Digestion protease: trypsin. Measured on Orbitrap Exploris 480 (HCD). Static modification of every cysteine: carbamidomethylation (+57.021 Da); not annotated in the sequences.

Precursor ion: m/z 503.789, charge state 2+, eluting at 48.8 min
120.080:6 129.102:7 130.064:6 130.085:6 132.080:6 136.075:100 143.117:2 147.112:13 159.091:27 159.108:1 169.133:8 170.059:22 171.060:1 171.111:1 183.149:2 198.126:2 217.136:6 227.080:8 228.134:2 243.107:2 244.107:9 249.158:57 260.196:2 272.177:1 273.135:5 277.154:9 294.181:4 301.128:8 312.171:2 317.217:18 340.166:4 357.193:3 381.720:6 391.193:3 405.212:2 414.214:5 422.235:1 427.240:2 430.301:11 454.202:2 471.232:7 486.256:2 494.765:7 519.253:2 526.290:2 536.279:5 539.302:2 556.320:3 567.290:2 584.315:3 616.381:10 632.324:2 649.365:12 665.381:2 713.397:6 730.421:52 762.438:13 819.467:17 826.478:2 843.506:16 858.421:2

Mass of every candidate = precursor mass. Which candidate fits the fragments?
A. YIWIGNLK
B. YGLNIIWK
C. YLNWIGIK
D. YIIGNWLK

C, i.e. YLNWIGIK.

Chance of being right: 99%
Labelled peaks: 129.102 [y1-H2O]; 130.085 [y1-NH3]; 136.075 [immonium Y]; 143.117 [int IG-CO]; 147.112 [y1]; 159.091 [immonium W]; 171.111 [int IG]; 228.134 [int LN]; 249.158 [a2]; 260.196 [y2]; 273.135 [int NW-CO]; 277.154 [b2]; 301.128 [int NW]; 317.217 [y3]; 357.193 [int WIG]; 391.193 [b3]; 414.214 [int LNW]; 430.301 [y4]; 471.232 [int NWIG]; 616.381 [y5]; 713.397 [y6-NH3]; 730.421 [y6]; 826.478 [y7-NH3]; 843.506 [y7]